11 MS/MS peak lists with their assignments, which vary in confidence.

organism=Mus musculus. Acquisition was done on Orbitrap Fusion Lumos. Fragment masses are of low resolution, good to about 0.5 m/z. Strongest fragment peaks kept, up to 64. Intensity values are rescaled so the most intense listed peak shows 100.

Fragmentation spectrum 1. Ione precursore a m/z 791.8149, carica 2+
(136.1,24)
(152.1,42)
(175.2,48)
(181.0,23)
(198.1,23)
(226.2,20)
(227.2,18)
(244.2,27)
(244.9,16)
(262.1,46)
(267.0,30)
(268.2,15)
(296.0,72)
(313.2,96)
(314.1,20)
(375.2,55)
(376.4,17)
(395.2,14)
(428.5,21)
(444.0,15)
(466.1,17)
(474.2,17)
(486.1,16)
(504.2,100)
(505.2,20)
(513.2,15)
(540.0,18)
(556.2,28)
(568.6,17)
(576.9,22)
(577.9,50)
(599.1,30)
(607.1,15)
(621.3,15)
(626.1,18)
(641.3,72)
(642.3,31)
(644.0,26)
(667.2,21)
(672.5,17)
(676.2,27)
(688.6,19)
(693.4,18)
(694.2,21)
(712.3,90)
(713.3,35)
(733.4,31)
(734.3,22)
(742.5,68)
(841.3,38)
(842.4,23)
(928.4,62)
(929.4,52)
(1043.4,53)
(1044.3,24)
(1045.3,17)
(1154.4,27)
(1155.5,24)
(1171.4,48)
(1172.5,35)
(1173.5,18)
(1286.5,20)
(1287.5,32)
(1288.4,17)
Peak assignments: y1 +R = 175.2, y2 +S = 262.1, y3 +L = 375.2, y4 +E = 504.2, y5 +H = 641.3, y6 +A = 712.3, y7 +E = 841.3, y8 +S = 928.4, y9 +D = 1043.4, y10 +Q = 1171.4, y11 +D = 1286.5, y11++ = 644.0, b2 +S[Phospho]Q = 296.0, y10-NH3 = 1154.4, b2-H3PO4 = 198.1, b3-H3PO4 = 313.2, b5-H3PO4 = 556.2, a5 = 626.1, p-H3PO4++ = 742.5, y3 isotope = 376.4, y4 isotope = 505.2, y5 isotope = 642.3, y6 isotope = 713.3, y7 isotope = 842.4, y9 isotope = 1044.3, y10-NH3 isotope = 1155.5, y10 isotope = 1172.5
Potential peptides: {"S[Phospho]QDQDSEAHELSR selected as M+1": "99%"}
Modifications: phosphorylation on S1 | Chemical formula: C58H93N20O30P | Matched intensity: 59% | Protein's organism: Mus musculus | Measured neutral mass: 1581.615 Da (M+1 peak)

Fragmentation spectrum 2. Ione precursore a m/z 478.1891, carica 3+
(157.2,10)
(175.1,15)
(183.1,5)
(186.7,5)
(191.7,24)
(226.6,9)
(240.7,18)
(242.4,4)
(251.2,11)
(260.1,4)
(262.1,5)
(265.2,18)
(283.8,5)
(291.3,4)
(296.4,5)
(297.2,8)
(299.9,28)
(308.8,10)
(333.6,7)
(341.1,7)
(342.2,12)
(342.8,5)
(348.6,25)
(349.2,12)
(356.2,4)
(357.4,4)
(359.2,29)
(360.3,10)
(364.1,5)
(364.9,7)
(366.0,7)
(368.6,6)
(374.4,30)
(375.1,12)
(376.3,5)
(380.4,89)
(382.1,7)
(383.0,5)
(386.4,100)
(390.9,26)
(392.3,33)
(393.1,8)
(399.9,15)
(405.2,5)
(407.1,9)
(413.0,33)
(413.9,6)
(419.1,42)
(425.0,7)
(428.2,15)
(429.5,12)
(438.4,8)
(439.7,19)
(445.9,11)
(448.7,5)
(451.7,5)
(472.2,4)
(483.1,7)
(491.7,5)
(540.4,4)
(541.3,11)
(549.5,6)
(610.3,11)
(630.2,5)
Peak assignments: y1 +R = 175.1, y2 +S = 262.1, y3 +P = 359.2, b3++ +RRS[Phospho] = 240.7, y3-NH3 = 342.2, b3-H3PO4++ = 191.7, b4-NH3 = 610.3, b4-H3PO4++ = 265.2, b5-H3PO4++ = 348.6, b6-H3PO4++ = 405.2, b2++ or y1-H2O = 157.2, y4-H3PO4 or y7-H3PO4++ = 428.2, y3 isotope = 360.3
Potential peptides: {"RRS[Phospho]FS[Phospho]IS[Phospho]PSR": "95%"}
Modifications: phosphorylation on S3, phosphorylation on S5 and phosphorylation on S7 | Chemical formula: C50H88N19O24P3 | Matched intensity: 22% | Protein's organism: Mus musculus | Measured neutral mass: 1431.545 Da

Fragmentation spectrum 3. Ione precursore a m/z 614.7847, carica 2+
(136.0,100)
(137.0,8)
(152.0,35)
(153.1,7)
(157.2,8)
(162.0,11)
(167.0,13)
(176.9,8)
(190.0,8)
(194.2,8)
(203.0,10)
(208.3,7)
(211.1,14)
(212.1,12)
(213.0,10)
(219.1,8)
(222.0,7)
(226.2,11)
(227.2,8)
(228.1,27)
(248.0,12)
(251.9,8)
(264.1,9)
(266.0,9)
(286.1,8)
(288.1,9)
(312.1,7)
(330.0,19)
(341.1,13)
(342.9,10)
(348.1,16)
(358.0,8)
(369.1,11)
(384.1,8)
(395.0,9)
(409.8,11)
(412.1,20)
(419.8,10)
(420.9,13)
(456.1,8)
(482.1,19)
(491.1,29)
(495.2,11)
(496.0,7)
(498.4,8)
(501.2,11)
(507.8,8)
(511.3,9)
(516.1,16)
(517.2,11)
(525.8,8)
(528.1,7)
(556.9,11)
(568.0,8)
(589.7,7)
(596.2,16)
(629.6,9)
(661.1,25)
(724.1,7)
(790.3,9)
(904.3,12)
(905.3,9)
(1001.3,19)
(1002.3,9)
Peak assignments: y2 +TK = 248.0, y3 +Y[Phospho] = 491.1, y5 +AV = 661.1, y6 +E = 790.3, y7 +N = 904.3, y8 +P = 1001.3, y8++ = 501.2, b2 +VQ = 228.1, y7 isotope = 905.3, y8 isotope = 1002.3
Potential peptides: {"VQPNEAVY[Phospho]TK": "90%", "VQPNEAVYT[Phospho]K": "10%"}
The fragments leave the site open.
Modifications: phosphorylation on Y8 | Chemical formula: C51H82N13O20P | Matched intensity: 20% | Protein's organism: Mus musculus | Measured neutral mass: 1227.555 Da

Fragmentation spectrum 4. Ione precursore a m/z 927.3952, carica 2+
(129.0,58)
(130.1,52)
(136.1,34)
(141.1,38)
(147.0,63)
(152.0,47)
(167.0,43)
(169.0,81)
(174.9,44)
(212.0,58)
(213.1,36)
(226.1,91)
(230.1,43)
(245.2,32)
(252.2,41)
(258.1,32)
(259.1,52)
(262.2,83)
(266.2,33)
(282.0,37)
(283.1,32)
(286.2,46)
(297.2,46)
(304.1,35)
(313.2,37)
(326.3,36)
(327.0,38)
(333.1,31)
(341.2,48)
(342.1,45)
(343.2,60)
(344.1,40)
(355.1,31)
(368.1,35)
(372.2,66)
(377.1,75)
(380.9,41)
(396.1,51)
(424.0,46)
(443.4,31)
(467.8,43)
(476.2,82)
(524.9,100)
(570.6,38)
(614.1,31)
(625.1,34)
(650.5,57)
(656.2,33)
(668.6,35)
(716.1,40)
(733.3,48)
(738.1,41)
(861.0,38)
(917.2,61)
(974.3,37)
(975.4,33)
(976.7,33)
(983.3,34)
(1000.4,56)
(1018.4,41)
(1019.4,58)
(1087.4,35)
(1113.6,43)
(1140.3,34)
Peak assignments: y1 +K = 147.0, y2 +D = 262.2, y3 +D = 377.1, y4 +V = 476.2, y6 +QE = 733.3, b4 = 343.2, b7 +NPA = 625.1, y1-H2O = 129.0, y9-H3PO4 = 1018.4
Potential peptides: {"GGIDNPAITS[Phospho]DQEVDDK": "80%", "GGIDNPAIT[Phospho]SDQEVDDK": "20%"}
The fragments leave the site open.
Protein's organism: Mus musculus | Measured neutral mass: 1852.776 Da

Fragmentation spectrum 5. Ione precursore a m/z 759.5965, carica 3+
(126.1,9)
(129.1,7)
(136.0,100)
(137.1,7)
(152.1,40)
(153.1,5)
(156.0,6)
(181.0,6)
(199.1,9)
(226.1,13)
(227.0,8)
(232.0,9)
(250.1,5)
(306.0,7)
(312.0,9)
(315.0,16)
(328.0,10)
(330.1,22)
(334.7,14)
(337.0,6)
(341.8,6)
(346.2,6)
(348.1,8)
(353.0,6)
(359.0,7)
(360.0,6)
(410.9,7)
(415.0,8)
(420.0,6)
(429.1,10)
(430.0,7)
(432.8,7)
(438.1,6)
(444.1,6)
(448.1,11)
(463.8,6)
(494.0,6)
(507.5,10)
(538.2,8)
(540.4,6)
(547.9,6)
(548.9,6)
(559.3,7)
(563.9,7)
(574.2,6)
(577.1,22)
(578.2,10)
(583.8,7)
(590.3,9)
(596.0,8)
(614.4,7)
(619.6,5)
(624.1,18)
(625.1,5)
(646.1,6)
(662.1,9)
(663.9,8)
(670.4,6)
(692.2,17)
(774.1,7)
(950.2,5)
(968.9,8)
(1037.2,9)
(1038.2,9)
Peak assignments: -
Potential peptides: not identified
Measured neutral mass: 2275.768 Da

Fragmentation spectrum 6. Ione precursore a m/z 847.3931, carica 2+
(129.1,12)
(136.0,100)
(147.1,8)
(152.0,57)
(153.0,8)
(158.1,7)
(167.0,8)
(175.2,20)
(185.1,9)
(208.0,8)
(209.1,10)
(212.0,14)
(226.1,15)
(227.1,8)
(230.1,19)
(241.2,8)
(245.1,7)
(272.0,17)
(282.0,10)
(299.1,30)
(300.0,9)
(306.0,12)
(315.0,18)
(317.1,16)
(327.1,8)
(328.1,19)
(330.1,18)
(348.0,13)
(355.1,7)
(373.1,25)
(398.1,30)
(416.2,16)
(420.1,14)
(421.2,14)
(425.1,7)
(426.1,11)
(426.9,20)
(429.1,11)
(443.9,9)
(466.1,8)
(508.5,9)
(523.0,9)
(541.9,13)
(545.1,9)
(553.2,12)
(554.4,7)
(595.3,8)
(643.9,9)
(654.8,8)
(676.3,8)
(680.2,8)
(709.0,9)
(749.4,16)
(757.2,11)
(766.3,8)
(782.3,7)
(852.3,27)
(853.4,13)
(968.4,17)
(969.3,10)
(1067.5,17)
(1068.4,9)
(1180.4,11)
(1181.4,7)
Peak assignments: y1 +R = 175.2, y3 +PT = 373.1, b2 +ND = 230.1, b3 +S = 317.1, b4 +V = 416.2, y1-NH3 = 158.1, y3-H2O = 355.1, y7-H3PO4 = 782.3, y9-H3PO4 = 968.4, y10-H3PO4 = 1067.5, b2-H2O = 212.0, b3-H2O = 299.1, b4-H2O = 398.1, y9-H3PO4 isotope = 969.3, y10-H3PO4 isotope = 1068.4
Potential peptides: {"NDSVIVADQTPT[Phospho]PTR": "70%", "NDSVIVADQT[Phospho]PTPTR": "25%"}
The fragments leave the site open.
Protein's organism: Mus musculus | Measured neutral mass: 1692.772 Da

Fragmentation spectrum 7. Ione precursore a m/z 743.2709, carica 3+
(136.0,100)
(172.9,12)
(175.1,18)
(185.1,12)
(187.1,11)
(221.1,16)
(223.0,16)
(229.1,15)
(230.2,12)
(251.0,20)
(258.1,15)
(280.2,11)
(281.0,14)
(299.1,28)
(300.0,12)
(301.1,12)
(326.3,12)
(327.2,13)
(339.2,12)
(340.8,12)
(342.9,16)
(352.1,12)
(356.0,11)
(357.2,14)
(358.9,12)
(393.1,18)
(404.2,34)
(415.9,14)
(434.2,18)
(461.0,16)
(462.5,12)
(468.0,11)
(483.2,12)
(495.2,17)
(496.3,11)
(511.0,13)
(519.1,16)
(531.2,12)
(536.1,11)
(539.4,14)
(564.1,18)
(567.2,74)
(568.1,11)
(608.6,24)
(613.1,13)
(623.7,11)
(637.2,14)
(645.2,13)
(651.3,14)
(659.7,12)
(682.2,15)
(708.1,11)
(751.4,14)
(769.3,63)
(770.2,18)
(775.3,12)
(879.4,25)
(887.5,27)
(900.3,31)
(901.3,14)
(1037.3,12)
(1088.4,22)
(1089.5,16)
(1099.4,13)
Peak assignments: y1 +R = 175.1, y4 +GTA = 404.2, y5 +Y = 567.2, y6 +D = 682.2, y7 +S = 769.3, y8 +M = 900.3, y10 +GM = 1088.4, b2 +S[Phospho]M = 299.1, b3 +G = 356.0, b4 +Y = 519.1, y7-H2O = 751.4, b2-H2O = 281.0, b3-H3PO4 = 258.1, b6-H3PO4 = 651.3, b10-H3PO4 = 1099.4, immonium Y = 136.0, y5 isotope = 568.1, y7 isotope = 770.2, y8 isotope = 901.3, y10 isotope = 1089.5
Potential peptides: {"S[Phospho]MGYDDLDYGMMSDYGTAR": "99%"}
Modifications: phosphorylation on S1 | Chemical formula: C89H131N22O37PS3 | Matched intensity: 46% | Protein's organism: Mus musculus | Measured neutral mass: 2226.791 Da

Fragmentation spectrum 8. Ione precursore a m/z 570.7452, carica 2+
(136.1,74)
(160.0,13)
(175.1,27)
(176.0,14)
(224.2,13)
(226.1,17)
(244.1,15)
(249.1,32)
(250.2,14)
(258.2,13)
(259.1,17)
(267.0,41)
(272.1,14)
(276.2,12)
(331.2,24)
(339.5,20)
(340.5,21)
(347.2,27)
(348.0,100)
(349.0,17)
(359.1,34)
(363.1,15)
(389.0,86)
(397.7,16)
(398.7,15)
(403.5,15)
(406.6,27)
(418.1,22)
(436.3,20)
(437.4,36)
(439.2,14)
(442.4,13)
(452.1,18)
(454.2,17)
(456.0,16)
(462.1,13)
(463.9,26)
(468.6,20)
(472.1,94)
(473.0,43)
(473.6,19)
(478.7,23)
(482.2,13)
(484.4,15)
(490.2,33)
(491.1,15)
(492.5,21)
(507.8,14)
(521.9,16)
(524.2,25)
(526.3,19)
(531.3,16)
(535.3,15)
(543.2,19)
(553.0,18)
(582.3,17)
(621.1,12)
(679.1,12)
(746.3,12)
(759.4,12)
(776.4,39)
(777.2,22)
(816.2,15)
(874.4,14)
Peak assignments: y1 +R = 175.1, y3 +PS = 359.1, y4 +S[Phospho] = 526.3, y7++ +PPG = 389.0, y8 +P = 874.4, y8++ = 437.4, b2 +EH = 267.0, y2-H2O = 244.1, y6-H3PO4 = 582.3, y7-H3PO4 = 679.1, y8-H3PO4 = 776.4, b2-H2O = 249.1, p-H3PO4++ = 521.9
Potential peptides: {"EHPPPGS[Phospho]PSR": "75%", "EHPPPGSPS[Phospho]R": "20%"}
The fragments leave the site open.
Protein's organism: Mus musculus | Measured neutral mass: 1139.476 Da

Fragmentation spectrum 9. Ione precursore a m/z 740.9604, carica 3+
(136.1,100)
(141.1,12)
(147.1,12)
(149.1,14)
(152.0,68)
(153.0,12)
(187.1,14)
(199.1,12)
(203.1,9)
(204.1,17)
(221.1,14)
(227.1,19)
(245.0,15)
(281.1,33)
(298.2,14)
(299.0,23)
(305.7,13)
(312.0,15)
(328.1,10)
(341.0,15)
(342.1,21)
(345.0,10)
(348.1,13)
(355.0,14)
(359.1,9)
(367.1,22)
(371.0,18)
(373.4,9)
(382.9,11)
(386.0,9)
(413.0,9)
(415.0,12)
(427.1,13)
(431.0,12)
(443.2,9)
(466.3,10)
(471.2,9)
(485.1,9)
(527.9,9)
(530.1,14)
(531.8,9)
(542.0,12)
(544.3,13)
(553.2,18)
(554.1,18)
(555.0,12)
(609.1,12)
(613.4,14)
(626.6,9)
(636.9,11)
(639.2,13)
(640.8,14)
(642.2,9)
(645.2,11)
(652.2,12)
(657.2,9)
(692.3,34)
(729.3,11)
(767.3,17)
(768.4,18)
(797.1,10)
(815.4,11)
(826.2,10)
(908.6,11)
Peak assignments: y1 +K = 147.1, y2 +G = 204.1, y3 +Y = 367.1, y4 +V = 466.3, y5 +S = 553.2, y6 +V = 652.2, y7 +D = 767.3, b12++ = 692.3, b2 or y2-NH3 = 187.1, immonium Y = 136.1
Potential peptides: {"ADSDLEDS[Phospho]PEDEADVSVYGK": "70%", "ADS[Phospho]DLEDSPEDEADVSVYGK": "30%"}
The fragments leave the site open.
Protein's organism: Mus musculus | Measured neutral mass: 2219.859 Da

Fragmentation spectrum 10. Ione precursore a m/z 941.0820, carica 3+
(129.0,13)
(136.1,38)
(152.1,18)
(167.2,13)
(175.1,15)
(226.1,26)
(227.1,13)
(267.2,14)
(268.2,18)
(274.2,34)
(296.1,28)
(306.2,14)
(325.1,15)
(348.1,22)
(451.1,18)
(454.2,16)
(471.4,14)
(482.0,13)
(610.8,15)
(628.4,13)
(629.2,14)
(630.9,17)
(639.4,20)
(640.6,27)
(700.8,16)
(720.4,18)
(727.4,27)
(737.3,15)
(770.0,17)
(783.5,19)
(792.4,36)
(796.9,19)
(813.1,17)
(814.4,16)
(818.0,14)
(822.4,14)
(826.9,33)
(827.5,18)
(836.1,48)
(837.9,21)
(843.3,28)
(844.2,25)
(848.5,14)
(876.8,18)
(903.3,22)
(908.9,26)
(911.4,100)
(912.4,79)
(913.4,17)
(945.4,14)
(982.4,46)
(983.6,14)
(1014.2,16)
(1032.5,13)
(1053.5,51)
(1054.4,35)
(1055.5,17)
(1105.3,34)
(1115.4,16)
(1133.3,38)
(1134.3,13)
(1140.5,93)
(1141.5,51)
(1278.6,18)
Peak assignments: y1 +R = 175.1, y2 +V = 274.2, y6 = 727.4, y7 +S = 814.4, y8 +P = 911.4, y9 +A = 982.4, y10 +A = 1053.5, y11 +S = 1140.5, y12++ +H = 639.4, b7 = 813.1, b2-H3PO4 = 226.1, b9-H3PO4 = 945.4, b11-H3PO4 = 1133.3, b15-H3PO4++ = 792.4, b16-H3PO4++ = 836.1, a2 = 296.1, y9 isotope = 983.6, y10 isotope = 1054.4, b11-H3PO4 isotope = 1134.3, y11 isotope = 1141.5
Potential peptides: {"S[Phospho]RDESASETSTPSEHSAAPSPQVEVR": "25%", "SRDES[Phospho]ASETSTPSEHSAAPSPQVEVR": "20%", "SRDESAS[Phospho]ETSTPSEHSAAPSPQVEVR": "15%", "SRDESASETST[Phospho]PSEHSAAPSPQVEVR": "15%", "something unlisted": "25%"}
The fragments leave the site open.
Measured neutral mass: 2820.224 Da

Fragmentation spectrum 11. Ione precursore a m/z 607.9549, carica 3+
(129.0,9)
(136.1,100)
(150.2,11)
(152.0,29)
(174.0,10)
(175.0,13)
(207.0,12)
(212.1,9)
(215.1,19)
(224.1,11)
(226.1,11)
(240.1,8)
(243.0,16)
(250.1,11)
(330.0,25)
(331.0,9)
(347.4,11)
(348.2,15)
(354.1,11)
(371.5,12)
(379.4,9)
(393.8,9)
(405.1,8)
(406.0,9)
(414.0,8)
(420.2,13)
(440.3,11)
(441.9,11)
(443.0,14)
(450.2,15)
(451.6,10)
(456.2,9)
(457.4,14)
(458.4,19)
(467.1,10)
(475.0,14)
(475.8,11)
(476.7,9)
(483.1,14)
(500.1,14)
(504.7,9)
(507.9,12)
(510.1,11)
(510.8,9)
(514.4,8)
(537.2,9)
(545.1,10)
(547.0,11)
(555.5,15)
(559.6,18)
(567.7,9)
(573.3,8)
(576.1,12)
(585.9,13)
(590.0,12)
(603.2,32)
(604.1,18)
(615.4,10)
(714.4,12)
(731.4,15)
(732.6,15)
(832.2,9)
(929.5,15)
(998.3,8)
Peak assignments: y1 +R = 175.0, y5 = 603.2, y6 +Q = 731.4, y7 +T = 832.2, y8 +P = 929.5, b2 +IE = 243.0, y9-H3PO4 = 998.3, b3-NH3 = 354.1, a2 = 215.1
Potential peptides: {"IEQNLQS[Phospho]PTQQQTAR": "98%"}
Modifications: phosphorylation on S7 | Chemical formula: C71H121N24O30P | Matched intensity: 16% | Protein's organism: Mus musculus | Measured neutral mass: 1820.843 Da